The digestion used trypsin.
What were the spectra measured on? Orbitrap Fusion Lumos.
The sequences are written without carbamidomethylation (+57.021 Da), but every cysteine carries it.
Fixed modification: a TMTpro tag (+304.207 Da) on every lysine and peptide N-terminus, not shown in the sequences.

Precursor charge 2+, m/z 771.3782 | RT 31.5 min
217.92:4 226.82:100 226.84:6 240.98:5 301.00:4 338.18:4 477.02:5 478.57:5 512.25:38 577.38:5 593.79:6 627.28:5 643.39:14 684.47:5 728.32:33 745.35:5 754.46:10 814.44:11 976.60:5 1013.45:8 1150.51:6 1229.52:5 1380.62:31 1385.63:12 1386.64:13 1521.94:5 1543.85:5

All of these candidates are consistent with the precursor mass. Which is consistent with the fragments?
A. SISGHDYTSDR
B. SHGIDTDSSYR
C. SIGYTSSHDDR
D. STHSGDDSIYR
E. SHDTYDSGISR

B, namely SHGIDTDSSYR.

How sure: 0.99
Fragment annotation:
338.18	y2
512.25	y4
593.79	b9-H2O(2+)
627.28	y5
728.32	y6
814.44	b5
1013.45	y9
1150.51	y10